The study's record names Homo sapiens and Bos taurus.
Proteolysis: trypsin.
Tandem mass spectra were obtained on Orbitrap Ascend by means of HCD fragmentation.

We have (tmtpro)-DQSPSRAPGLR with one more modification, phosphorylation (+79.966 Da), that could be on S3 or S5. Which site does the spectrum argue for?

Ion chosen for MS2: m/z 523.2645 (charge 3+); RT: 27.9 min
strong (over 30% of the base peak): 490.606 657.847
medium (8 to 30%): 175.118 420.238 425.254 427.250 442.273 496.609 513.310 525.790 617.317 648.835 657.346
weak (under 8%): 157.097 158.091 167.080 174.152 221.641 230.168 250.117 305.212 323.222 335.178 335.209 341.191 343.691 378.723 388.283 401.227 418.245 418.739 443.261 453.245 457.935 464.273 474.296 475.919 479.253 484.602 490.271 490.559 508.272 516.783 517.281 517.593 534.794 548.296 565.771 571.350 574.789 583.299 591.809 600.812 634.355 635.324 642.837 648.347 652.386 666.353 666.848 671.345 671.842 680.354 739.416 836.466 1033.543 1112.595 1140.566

The site of modification is S3; the peptide is (tmtpro)-DQS(ph)PSRAPGLR. It is S3, and not S5, that fits y7²⁺ at 378.723 and y8²⁺ at 427.250.

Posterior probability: 99%
Ion assignments:
m/z 175.118: y1
m/z 442.273: y4
m/z 221.641: y4²⁺
m/z 513.310: y5
m/z 335.209: y6²⁺
m/z 378.723: y7²⁺
m/z 427.250: y8²⁺
m/z 420.238: b1
m/z 548.296: b2
m/z 158.091: y1-NH3
m/z 652.386: y6-NH3
m/z 739.416: y7-NH3
m/z 836.466: y8-NH3
m/z 418.245: y8-H2O²⁺
m/z 418.739: y8-NH3²⁺
m/z 525.790: y10-H3PO4²⁺
m/z 565.771: y10-H2O²⁺
m/z 617.317: b3-H3PO4
m/z 479.253: b6-H3PO4²⁺
m/z 591.809: b9-H3PO4²⁺
m/z 648.347: b10-H3PO4²⁺
m/z 490.606: precursor-H3PO4³⁺
m/z 517.593: precursor-NH3³⁺
m/z 341.191: int. PSR
m/z 305.212: whole tag